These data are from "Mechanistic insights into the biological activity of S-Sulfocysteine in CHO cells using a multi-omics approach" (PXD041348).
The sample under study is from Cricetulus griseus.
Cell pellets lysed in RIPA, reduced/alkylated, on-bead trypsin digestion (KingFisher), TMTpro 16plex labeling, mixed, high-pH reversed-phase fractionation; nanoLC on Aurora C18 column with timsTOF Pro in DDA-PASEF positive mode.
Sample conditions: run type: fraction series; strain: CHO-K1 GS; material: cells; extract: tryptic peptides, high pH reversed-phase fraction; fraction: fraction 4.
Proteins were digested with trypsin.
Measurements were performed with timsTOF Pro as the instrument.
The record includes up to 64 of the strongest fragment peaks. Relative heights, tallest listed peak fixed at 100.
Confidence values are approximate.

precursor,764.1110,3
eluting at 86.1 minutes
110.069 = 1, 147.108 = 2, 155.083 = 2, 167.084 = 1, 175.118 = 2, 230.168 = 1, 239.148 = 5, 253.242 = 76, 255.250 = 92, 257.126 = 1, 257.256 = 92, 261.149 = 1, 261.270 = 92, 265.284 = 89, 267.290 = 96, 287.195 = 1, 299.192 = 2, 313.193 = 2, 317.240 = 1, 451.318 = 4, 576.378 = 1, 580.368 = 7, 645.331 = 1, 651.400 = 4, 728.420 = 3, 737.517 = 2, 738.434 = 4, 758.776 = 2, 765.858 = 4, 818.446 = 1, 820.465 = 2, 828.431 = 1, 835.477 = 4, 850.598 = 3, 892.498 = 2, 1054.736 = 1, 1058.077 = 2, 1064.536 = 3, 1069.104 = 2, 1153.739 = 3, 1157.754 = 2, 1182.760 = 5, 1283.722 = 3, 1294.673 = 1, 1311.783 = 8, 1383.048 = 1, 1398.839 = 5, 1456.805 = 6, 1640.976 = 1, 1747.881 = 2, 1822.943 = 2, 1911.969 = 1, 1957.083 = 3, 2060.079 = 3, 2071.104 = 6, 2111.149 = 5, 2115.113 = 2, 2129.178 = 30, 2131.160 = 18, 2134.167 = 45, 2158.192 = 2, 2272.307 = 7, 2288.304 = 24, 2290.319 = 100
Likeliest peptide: (+304.21)-K(+304.21)LFGQESGPSAEK(+304.21)
How sure: 0.90
Formula: C84[13C]21H171N19[15N]6O30; Calculated monoisotopic mass: 2289.3150 Da; Error: -1.7 ppm; Matched intensity: 17%; Bond coverage: 10 of 12; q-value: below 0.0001
Ions assigned:
451.318  y(1)
580.368  y(2)
651.400  y(3)
738.434  y(4)
835.477  y(5)
892.498  y(6)
737.517  b(1)
850.598  b(2)
1182.760  b(5)
1311.783  b(6)
1398.839  b(7)
728.420  b(8)(2+)
820.465  b(10)(2+)
818.446  y(5)-17
2290.319  precursor